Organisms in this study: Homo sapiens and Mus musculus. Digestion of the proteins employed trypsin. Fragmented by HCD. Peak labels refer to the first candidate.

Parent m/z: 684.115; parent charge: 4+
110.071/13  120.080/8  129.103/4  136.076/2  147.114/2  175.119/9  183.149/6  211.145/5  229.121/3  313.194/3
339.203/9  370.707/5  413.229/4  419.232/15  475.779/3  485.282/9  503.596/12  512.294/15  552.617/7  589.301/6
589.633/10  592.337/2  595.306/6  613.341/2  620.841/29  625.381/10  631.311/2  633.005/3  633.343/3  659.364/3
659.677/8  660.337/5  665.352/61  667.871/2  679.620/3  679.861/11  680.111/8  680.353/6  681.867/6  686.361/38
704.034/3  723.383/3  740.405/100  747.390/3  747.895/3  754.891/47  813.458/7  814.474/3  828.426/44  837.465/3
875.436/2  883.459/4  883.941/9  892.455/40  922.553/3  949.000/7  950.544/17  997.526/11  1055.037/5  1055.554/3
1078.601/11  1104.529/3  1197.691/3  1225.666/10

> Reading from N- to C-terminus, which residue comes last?
Arginine [R].

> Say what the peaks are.
- y1, 175.12
- y8, 813.46
- y9^2+, 485.28
- y11^2+, 592.34
- y12^2+, 620.84
- y13^2+, 686.36
- y14^2+, 754.89
- y14^3+, 503.60
- y15^2+, 828.43
- y15^3+, 552.62
- y16^2+, 892.46
- y16^3+, 595.31
- y17^2+, 949.00
- y17^3+, 633.01
- y18^2+, 997.53
- y18^3+, 665.35
- y19^2+, 1055.04
- b4, 413.23
- b5, 512.29
- b6, 625.38
- b6^2+, 313.19
- b7, 740.41
- b7^2+, 370.71
- b8, 837.47
- b8^2+, 419.23
- b9, 950.54
- b9^2+, 475.78
- b10, 1078.60
- b11, 1225.67
- b11^2+, 613.34
- b12^2+, 681.87
- b13^2+, 747.39
- y16-H2O^2+, 883.46
- y16-NH3^2+, 883.94
- b7-NH3, 723.38
- a9, 922.55
- precursor-H2O^4+, 679.62
- precursor-NH3^4+, 679.86
- internal PL-CO, 183.15
- internal PL, 211.15
- internal PLQ, 339.20
- immonium H, 110.07
- immonium F, 120.08
- y17^3+ isotope, 633.34
- precursor-NH3^4+ isotope, 680.11
- b13^2+ isotope, 747.90

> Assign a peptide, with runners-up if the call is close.
RNAAVIDPLQFHMGVDRPGVTNVAR
Conf.: very high

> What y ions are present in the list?
y1, y8, y9, y11, y12, y13, y14, y15, y16, y17, y18 and y19.

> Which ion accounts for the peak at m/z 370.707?
What appears at m/z 370.707 is b7^2+, namely the first 7 residues (RNAAVID), charge 2+.

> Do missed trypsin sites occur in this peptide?
Yes, 1; the enzyme did not cut after R1.